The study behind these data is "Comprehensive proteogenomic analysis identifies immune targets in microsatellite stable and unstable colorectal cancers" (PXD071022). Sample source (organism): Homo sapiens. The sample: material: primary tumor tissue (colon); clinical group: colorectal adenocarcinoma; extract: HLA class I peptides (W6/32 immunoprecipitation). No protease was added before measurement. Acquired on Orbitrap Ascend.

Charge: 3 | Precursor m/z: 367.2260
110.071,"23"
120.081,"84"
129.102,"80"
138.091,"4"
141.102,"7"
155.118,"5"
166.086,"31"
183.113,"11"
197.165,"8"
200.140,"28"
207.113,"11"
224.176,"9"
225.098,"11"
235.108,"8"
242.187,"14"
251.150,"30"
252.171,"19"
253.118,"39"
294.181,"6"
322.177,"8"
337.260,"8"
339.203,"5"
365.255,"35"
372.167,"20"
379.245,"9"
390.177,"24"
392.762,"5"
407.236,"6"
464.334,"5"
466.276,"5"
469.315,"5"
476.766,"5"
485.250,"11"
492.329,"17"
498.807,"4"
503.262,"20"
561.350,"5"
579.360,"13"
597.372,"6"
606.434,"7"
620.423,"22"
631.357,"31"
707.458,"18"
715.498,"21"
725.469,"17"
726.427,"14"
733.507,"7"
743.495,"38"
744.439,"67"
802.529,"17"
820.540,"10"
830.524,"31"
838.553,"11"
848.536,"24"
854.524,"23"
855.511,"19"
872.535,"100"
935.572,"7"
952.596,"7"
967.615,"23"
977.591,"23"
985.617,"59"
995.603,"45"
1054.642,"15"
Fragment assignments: 166.086 [y1 +F]; 253.118 [y2 +S]; 390.177 [y3 +H]; 503.262 [y4 +L]; 631.357 [y5 +K]; 744.439 [y6 +L]; 872.535 [y7 +K]; 985.617 [y8 +L]; 469.315 [b4]; 235.108 [y2-H2O]; 372.167 [y3-H2O]; 485.250 [y4-H2O]; 726.427 [y6-H2O]; 854.524 [y7-H2O]; 855.511 [y7-NH3]; 967.615 [y8-H2O]; 339.203 [b3-NH3]; 830.524 [b7-NH3]; 200.140 [a2]; 225.098 [internal HS]; 242.187 [internal LK]; 251.150 [internal LH]; 379.245 [internal KLH]; 466.276 [internal KLHS]; 492.329 [internal LKLH]; 110.071 [imm(H)]; 120.081 [imm(F)]
Suggested sequence: NLKLKLHSF
Reliability: confident
Not ruled out: none
Modified residues: none
Theoretical neutral mass: 1098.6550 Da
Explained intensity: 58%
Bond coverage: 8 of 8
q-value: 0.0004
Species: Homo sapiens
Order taken from the database: none